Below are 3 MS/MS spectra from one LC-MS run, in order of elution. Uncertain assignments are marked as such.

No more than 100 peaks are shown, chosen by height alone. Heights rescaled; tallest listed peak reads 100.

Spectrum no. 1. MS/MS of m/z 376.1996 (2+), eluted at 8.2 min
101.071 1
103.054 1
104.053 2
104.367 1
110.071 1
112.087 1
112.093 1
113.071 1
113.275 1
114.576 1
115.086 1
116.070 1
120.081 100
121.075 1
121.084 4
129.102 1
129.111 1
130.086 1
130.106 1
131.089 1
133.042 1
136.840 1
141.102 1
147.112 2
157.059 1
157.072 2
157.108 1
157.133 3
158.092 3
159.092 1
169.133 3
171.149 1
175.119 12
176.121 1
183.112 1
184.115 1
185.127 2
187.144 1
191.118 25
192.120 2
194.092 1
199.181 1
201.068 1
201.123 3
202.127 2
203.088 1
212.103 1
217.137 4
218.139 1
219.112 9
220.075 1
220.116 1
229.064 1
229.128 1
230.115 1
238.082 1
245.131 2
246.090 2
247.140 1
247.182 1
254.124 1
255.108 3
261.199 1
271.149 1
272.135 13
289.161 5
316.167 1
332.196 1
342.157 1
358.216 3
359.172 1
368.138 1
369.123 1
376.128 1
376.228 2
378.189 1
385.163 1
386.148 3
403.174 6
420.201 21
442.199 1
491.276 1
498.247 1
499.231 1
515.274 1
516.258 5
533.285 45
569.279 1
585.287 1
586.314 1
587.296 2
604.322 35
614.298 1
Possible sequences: none found

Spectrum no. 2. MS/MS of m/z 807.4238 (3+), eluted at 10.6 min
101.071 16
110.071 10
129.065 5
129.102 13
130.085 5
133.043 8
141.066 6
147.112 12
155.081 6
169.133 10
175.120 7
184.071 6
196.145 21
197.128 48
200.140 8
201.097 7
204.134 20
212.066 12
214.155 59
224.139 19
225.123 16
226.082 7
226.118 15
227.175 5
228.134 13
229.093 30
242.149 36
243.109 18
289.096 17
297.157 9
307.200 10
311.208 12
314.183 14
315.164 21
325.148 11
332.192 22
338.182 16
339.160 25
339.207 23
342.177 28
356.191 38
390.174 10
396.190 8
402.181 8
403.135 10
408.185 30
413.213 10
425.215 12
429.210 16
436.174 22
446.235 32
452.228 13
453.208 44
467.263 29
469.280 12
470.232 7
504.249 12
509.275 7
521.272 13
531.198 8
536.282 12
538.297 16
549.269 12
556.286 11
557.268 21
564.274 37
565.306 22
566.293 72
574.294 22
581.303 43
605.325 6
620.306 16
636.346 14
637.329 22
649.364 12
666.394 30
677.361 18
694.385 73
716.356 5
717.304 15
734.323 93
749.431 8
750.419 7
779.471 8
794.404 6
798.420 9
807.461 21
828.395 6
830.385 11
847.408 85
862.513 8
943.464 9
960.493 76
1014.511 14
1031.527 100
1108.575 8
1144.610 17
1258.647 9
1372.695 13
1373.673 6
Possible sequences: none found

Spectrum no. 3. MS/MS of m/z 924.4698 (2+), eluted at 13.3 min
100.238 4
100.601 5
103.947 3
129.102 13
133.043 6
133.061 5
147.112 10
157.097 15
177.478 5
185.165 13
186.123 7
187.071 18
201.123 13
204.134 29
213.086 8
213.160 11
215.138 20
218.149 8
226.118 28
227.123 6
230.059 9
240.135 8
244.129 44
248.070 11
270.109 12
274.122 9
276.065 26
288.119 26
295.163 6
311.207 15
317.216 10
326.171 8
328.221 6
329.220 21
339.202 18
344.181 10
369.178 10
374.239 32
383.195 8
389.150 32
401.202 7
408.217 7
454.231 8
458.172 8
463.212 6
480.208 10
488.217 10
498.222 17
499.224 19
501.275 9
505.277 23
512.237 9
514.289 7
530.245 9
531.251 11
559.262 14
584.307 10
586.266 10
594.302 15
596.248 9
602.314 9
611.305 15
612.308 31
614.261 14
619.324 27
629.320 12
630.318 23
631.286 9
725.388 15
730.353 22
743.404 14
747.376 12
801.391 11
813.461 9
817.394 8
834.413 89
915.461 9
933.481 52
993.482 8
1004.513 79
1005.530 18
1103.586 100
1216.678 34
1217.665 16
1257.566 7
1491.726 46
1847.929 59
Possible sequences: unidentified

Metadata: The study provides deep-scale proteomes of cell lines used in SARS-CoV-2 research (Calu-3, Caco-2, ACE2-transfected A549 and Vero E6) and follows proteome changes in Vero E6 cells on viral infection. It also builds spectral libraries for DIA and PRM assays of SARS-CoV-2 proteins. The enzyme used for digestion was trypsin. Note that the instrument was Orbitrap Fusion Lumos.